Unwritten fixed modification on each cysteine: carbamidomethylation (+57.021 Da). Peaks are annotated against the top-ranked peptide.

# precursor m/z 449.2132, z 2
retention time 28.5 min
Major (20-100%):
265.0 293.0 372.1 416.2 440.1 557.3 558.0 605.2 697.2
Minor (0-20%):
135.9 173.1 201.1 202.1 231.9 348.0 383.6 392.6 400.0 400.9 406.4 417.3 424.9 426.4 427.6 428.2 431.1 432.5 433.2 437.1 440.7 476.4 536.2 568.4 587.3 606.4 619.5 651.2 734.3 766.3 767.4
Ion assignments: [(476.4, "y4"), (605.2, "y5"), (734.3, "y6"), (293.0, "b2"), (651.2, "b5"), (766.3, "b6"), (383.6, "b6++"), (265.0, "a2"), (440.1, "parent-H2O++"), (606.4, "y5 iso1"), (767.4, "b6 iso1")]
Suggested sequence: YEEKTDL (prob. 0.99)
PTMs: none; Precursor error: -1.0 ppm; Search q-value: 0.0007; Protein match: Group XIIA secretory phospholipase A2 (Pla2g12a, Q9EPR2); Residues: 186-192; Organism: Mus musculus

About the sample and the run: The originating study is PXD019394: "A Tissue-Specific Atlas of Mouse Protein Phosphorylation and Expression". Species sampled: Mus musculus. Sample conditions: run type: fraction series; material: testis; extract: phosphopeptides, SCX-IMAC enrichment; fraction: 9. Enzyme: trypsin. The fragmentation method was CID, and the measurements were made on LTQ Orbitrap. Fragment tolerance: 0.5 m/z.